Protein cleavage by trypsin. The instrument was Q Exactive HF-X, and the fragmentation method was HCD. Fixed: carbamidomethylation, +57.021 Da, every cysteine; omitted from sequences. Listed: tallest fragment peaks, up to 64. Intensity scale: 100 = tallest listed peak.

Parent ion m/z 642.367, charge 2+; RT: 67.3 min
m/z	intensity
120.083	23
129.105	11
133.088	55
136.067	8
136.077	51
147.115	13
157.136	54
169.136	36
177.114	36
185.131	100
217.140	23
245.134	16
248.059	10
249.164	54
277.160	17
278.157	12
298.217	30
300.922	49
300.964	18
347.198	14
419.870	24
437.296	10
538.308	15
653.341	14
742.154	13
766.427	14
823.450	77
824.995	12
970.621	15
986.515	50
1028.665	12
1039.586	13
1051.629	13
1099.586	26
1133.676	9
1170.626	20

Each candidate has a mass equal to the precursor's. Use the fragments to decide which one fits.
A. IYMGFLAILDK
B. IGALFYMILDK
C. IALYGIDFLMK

Choose C, IALYGIDFLMK. Matched b and y ions: 3 for A, 2 for B and 9 for C.

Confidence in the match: high, 99%
Ions assigned: 185.131 b(2)+; 823.450 y(7)+; 249.164 internal LY-CO; 157.136 a(2)+; 136.077 imm(Y); 986.515 y(8)+; 298.217 b(3)+; 217.140 internal LM-CO; 120.083 imm(F); 277.160 internal LY; 245.134 internal LM; 538.308 y(4)+; 766.427 y(6)+; 653.341 y(5)+; 147.115 y(1)+; 278.157 y(2)+; 129.105 y(1)-H2O+